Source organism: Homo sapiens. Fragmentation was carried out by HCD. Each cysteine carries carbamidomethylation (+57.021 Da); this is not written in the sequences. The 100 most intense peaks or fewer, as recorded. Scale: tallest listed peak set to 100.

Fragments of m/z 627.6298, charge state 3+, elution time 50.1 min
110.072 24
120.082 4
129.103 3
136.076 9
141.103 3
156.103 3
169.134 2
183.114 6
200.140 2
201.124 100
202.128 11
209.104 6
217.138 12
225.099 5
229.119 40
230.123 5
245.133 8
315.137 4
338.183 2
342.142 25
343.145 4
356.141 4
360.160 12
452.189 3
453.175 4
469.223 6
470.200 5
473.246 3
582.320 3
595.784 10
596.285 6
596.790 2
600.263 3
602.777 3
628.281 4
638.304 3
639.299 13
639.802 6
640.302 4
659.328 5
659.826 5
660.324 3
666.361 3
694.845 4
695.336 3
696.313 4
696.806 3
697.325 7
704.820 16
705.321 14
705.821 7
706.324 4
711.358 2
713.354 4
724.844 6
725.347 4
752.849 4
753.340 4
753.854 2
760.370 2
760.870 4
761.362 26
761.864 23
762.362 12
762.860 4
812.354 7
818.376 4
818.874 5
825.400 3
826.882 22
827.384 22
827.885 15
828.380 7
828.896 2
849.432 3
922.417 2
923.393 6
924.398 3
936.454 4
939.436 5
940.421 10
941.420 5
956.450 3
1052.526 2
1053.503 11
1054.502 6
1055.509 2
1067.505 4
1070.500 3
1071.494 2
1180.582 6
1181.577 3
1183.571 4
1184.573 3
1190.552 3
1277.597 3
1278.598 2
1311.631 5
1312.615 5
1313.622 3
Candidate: DLMLMSHLQDNIQHAD, 99%
Elemental formula: C78H125N23O27S2
Mass error: +6.3 ppm
Share of listed intensity explained: 77%
Backbone bonds with an ion: 11 of 15
Observed mass: 1879.868 Da
Stretches of unproven order: D1-L2, N11-I12, H14-D16
Identified fragments: 342.142: y3, 470.200: y4, 697.325: y6, 812.354: y7, 940.421: y8, 1053.503: y9, 1190.552: y10, 595.784: y10++, 1277.597: y11, 639.299: y11++, 704.820: y12++, 761.362: y13++, 826.882: y14++, 229.119: b2, 360.160: b3, 473.246: b4, 452.189: y4-H2O, 453.175: y4-NH3, 923.393: y8-NH3, 696.313: y12-NH3++, 752.849: y13-NH3++, 818.376: y14-NH3++, 201.124: a2, 209.104: internal HA, 217.138: internal LM-CO, 225.099: internal SH, 245.133: internal LM, 338.183: internal SHL, 356.141: internal MSH, 469.223: internal LMSH, 110.072: imm H, 202.128: a2 iso1, 230.123: b2 iso1, 343.145: y3 iso1, 596.285: y10++ iso1, 596.790: y10++ iso2, 639.802: y11++ iso1, 640.302: y11++ iso2, 705.321: y12++ iso1, 705.821: y12++ iso2, 706.324: y12++ iso3, 761.864: y13++ iso1, 762.362: y13++ iso2, 762.860: y13++ iso3, 818.874: y14-NH3++ iso1, 827.384: y14++ iso1, 827.885: y14++ iso2, 828.380: y14++ iso3, 924.398: y8-NH3 iso1, 941.420: y8 iso1, 1054.502: y9 iso1, 1055.509: y9 iso2, 1278.598: y11 iso1